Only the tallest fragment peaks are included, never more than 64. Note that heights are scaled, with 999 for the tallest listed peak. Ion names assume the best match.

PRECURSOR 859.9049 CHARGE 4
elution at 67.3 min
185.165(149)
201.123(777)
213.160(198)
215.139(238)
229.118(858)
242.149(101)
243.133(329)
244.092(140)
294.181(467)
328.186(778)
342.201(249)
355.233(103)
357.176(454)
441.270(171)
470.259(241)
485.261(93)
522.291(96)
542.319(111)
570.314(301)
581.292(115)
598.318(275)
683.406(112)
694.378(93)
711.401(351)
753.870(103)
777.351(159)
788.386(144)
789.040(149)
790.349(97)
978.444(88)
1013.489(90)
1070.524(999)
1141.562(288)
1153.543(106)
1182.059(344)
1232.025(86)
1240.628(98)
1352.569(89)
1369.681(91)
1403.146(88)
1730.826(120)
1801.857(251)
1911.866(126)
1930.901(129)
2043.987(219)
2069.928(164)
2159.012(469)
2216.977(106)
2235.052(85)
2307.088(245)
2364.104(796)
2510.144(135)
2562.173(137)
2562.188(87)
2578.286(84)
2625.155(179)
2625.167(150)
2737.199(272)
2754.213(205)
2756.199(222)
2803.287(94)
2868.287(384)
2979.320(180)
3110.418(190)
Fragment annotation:
- y2 +FK, 294.181
- y4 +ID, 522.291
- y6 +HE, 788.386
- y9 +PGQ, 1070.524
- y10 +A, 1141.562
- y11 +V, 1240.628
- y12 +E, 1369.681
- y13^2 +H, 753.870
- y15 +SH, 1730.826
- y16 +A, 1801.857
- y18 +IE, 2043.987
- y19 +D, 2159.012
- y20^2 +F, 1153.543
- y21^2 +G, 1182.059
- y22 +M(ox), 2510.144
- y23 +D, 2625.167
- y24 +E, 2754.213
- b2 +DI, 229.118
- b3 +V, 328.186
- b4 +L, 441.270
- b5 +E, 570.314
- y18-H2O^2, 1013.489
- y24-NH3, 2737.199
- y25-CH4SO, 2803.287
- y26-NH3, 2979.320
- a2, 201.123
- a5, 542.319
- internal-IV-CO, 185.165
- internal-IV, 213.160
- internal-LE-CO, 215.139
- internal-LE, 243.133
- internal-VLE, 342.201
- internal-LELE, 485.261
Peptide: DIVLELEDM(ox)GFDIEASHHEVAPGQHEIDFK, probability 0.99
Elemental formula: C151H226N38O52S | Error: -0.7 ppm | Matched intensity: 62% | Bond coverage: 21 of 29 | Neutral mass: 3435.590 Da | Order not shown by the fragments: D1-I2, I13-E14, S16-H17, P22-Q24, H25-E26, I27-D28, F29-K30

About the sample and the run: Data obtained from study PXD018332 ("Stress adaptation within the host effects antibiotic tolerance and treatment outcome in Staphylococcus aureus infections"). The material is from Staphylococcus aureus. Sample conditions: extract: insoluble protein fraction, trypsin digest. The enzyme used for digestion was trypsin. Instrument for these spectra: Q Exactive.